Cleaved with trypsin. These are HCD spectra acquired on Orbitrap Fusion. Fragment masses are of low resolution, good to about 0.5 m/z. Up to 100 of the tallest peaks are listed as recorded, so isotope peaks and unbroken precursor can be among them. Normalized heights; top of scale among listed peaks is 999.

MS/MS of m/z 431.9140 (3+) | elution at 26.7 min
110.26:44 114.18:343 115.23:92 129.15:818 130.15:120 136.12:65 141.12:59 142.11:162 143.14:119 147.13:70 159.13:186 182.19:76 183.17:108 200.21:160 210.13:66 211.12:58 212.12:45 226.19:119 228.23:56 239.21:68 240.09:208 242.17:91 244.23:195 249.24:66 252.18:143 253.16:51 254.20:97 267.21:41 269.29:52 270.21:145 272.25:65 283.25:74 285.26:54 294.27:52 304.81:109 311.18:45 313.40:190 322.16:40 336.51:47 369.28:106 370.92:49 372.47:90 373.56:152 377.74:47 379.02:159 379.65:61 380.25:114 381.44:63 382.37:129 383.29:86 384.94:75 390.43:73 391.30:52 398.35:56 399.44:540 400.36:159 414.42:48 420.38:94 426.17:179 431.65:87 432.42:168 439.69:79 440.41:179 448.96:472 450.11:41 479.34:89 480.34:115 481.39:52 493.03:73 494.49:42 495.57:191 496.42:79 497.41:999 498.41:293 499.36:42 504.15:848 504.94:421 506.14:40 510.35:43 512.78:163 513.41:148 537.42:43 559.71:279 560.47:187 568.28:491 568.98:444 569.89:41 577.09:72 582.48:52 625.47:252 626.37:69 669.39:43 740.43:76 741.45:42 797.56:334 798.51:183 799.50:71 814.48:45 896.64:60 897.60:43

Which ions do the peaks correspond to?
y1 at 147.13, y2 at 244.23, y3 at 400.36, y4 at 497.41, y5 at 625.47, y5++ at 313.40, y6 at 740.43, y6++ at 370.92, y7 at 797.56, y8 at 896.64, y8++ at 448.96, y9++ at 512.78, y10++ at 577.09, b1 at 142.11, b2 at 270.21, b3 at 398.35, b6 at 669.39, y1-H2O at 129.15, y2-H2O at 226.19, y3-H2O at 382.37, b2-H2O at 252.18, a1 at 114.18, y7++ or b7++ at 399.44, b4-H2O or y4-H2O at 479.34, b4-NH3 or y4-NH3 at 480.34, parent-H2O+++ at 426.17, y4 M+1 at 498.41, y5 M+1 at 626.37, y6 M+1 at 741.45, y7 M+1 at 798.51, y8 M+1 at 897.60

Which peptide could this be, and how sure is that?
(fo)-LQQVGDKPRPK
Est. probability: 85%
Could also be: nothing close

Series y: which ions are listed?
y1, y2, y3, y4, y5, y6, y7, y8, y9 and y10.

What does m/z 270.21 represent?
m/z 270.21 is due to b2, that is, the first 2 residues (LQ), charge 1+.

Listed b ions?
b1, b2, b3 and b6.

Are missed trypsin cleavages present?
No missed cleavages.